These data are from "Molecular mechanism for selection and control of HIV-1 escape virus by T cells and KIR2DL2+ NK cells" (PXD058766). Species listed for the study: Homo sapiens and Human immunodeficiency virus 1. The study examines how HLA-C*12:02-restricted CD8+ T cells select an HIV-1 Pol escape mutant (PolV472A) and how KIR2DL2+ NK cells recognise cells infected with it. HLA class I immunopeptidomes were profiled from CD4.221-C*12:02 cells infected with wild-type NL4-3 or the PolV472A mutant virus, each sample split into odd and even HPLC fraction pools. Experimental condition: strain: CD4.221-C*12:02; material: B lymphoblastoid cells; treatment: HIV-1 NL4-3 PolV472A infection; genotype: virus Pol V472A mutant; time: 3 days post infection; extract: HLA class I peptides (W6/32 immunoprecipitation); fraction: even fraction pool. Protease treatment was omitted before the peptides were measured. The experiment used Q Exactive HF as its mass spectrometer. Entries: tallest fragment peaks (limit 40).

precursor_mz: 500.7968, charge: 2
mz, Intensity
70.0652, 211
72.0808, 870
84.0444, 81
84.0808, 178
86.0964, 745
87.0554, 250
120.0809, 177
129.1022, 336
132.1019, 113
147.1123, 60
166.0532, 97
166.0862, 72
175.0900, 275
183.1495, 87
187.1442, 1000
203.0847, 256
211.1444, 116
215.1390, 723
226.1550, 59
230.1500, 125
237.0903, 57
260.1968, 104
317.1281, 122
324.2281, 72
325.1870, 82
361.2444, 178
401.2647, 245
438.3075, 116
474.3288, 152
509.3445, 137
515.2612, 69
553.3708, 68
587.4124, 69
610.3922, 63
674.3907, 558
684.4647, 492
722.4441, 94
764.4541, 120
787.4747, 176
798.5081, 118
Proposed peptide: VCNPIITKL - very high
PTMs: none
Formula: C45H81N11O12S
Calculated mass: 999.5787 Da
Precursor mass error: +0.4 ppm
Share of listed intensity explained: 72%
Backbone bonds with an ion: 7 of 8
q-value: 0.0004
Source protein: Heat shock cognate 71 kDa protein (HSPA8, P11142)
Taxon: Homo sapiens
Neutral mass: 999.579 Da
Peaks accounted for: 132.1019 [y1]; 260.1968 [y2]; 361.2444 [y3]; 474.3288 [y4]; 587.4124 [y5]; 684.4647 [y6]; 798.5081 [y7]; 203.0847 [b2]; 317.1281 [b3]; 175.0900 [a2]; 183.1495 [int(PI-CO)]; 187.1442 [int(IT-CO)]; 211.1444 [int(PI)]; 215.1390 [int(IT)]; 230.1500 [int(TK)]; 324.2281 [int(PII)]; 325.1870 [int(NPI)]; 553.3708 [int(PIITK)]; 70.0652 [imm(P)]; 72.0808 [imm(V)]; 84.0808 [imm(K-NH3)]; 86.0964 [imm(L/I)]; 87.0554 [imm(N)]